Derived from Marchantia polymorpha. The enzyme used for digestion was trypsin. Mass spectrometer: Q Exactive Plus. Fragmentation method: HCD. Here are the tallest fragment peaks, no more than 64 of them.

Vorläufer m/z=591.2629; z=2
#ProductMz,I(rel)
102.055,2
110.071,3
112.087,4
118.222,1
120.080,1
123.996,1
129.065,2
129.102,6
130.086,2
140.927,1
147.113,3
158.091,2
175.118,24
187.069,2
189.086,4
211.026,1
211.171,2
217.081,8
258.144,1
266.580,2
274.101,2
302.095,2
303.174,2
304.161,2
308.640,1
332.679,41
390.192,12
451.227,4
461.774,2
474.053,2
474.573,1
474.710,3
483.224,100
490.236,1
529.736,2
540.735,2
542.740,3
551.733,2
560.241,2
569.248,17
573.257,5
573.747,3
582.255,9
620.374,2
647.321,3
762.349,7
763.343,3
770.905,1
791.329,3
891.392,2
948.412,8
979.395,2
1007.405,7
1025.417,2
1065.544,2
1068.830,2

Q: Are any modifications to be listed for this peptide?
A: None to report.

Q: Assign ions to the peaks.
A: 175.118 y1 +R, 304.161 y2 +E, 451.227 y3 +F, 332.679 y5 2+ +GR, 390.192 y6 2+ +D, 483.224 y8 2+ +GE, 540.735 y9 2+ +D, 217.081 b2 +TD, 274.101 b3 +G, 1007.405 b9, 158.091 y1-NH3, 647.321 y5-NH3, 762.349 y6-NH3, 891.392 y7-NH3, 948.412 y8-NH3, 474.710 y8-NH3 2+, 189.086 a2, 582.255 parent-H2O 2+, 187.069 internal GE, 302.095 internal DGE, 490.236 internal GRFE, 102.055 Imm-E, 112.087 Imm-R-NH3, 120.080 Imm-F

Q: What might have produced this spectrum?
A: TDGEDGRFER 0.99

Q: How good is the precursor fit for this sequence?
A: theoretical_mz=591.2627; error=+0.3 ppm.

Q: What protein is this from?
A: Major facilitator superfamily (MFS) profile domain-containing protein (AXG93_4542s1250, A0A176W0K9), residues 416 to 425.

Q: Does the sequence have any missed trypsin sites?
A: 1 found, after R7.